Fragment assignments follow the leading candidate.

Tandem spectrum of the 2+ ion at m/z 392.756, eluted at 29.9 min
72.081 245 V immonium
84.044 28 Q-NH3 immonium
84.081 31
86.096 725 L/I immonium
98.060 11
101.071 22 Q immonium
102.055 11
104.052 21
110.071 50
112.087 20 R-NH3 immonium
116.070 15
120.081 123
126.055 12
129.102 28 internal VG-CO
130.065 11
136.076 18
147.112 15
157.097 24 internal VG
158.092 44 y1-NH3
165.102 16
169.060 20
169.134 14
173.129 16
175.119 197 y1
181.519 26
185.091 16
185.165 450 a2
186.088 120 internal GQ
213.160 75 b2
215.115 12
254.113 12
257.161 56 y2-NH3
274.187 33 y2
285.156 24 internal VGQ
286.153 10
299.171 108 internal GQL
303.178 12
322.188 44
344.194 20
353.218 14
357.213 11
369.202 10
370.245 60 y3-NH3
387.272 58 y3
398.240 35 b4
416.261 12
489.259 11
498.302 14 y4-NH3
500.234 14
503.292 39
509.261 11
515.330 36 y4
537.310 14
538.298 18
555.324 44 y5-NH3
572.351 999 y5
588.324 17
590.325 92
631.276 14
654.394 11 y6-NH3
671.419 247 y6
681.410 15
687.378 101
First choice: LVGQLVR (prob. 0.99)
PTMs: none
Molecular formula: C35H65N11O9
Theoretical neutral mass: 783.4967 Da
Share of listed intensity explained: 80%
Bond coverage: 6 of 6
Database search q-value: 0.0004
Species: Toxoplasma gondii
Precursor neutral mass: 783.497 Da

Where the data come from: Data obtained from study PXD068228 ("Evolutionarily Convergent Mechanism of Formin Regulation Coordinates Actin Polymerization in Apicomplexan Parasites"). Sample: Toxoplasma gondii ME49. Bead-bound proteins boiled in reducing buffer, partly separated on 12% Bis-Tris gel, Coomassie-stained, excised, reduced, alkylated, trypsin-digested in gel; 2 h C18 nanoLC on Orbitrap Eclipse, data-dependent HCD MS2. The sample was digested using trypsin. MS used: Orbitrap Eclipse.